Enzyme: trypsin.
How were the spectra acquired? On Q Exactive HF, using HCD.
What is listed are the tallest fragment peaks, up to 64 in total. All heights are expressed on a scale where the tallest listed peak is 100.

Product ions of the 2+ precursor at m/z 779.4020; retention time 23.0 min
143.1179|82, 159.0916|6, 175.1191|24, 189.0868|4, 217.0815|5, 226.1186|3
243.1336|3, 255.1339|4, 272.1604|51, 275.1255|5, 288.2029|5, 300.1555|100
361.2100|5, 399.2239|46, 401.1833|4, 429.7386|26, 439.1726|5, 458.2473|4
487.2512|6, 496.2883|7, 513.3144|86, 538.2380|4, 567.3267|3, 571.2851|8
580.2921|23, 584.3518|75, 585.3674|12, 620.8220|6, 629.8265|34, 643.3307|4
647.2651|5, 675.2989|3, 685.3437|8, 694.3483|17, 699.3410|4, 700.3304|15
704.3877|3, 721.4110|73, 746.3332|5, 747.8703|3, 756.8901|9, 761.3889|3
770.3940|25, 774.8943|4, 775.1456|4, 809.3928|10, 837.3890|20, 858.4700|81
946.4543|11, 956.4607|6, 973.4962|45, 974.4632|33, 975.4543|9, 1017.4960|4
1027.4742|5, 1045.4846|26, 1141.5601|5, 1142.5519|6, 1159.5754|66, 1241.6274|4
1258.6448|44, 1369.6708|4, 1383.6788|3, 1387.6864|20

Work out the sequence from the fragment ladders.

The precursor has m/z 779.4020 and charge 2+, which gives a neutral mass of 1556.789 Da.

y ladder from the C-terminus, baseline water + proton = 19.018:
y1 175.1191: +156.1013 = R
y2 288.2029: +113.0838 = L/I
y4 513.3144: +225.1115 = maybe P + Q; order not shown
y5 584.3518: +71.0374 = A
y6 721.4110: +137.0592 = H
y7 858.4700: +137.0590 = H
y8 973.4962: +115.0262 = D
y9 1159.5754: +186.0792 = W
y10 1258.6448: +99.0694 = V
y11 1387.6864: +129.0416 = E
Remainder from the last y ion to MH+: 170.11 = L/I with the terminal +57.02

b ladder, starting at 1.007 for a proton, read from the N-terminus:
b2 300.1555: +299.1482 = maybe L/I + W; order not shown
b3 399.2239: +99.0684 = V
b5 700.3304: +301.1065 = maybe D + W; order not shown
b6 837.3890: +137.0586 = H
b8 1045.4846: +208.0956 = maybe A + H; order not shown
b ion 1383.6788: +338.1942 = a gap of unknown composition
From the final b ion to the whole peptide (MH+ minus water): 156.11 = R

Combined: [Carbamidomethyl]-LEVWDHHA[225.1115 Da]LR. These steps give only the mass of each gap. Any L could be I.

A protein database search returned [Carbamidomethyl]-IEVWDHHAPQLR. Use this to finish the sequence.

- PQ: calculated 225.111, observed 225.1115
Peptide mass: 1556.785 Da (calculated).

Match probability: 0.90
Fragment matches:
300.1555	b2
513.3144	y4
143.1179	a1
858.4700	y7
584.3518	y5
721.4110	y6
1159.5754	y9
272.1604	a2
399.2239	b3
973.4962	y8
1258.6448	y10
629.8265	y10 2+
429.7386	y7 2+
1045.4846	b8
770.3940	p-H2O 2+
175.1191	y1
580.2921	y9 2+
837.3890	b6
1387.6864	y11
694.3483	y11 2+
700.3304	b5
809.3928	a6
685.3437	y11-H2O 2+
571.2851	y9-H2O 2+
496.2883	y4-NH3
620.8220	y10-H2O 2+
487.2512	y8 2+
159.0916	immonium W
1027.4742	b8-H2O
439.1726	int. WDH
361.2100	y6 2+
1141.5601	y9-H2O
288.2029	y2
275.1255	int. HH
1369.6708	y11-H2O
1241.6274	y10-NH3
401.1833	int. VWD
1017.4960	a8
538.2380	int. VWDH
226.1186	int. PQ
567.3267	y5-NH3
1383.6788	b11
704.3877	y6-NH3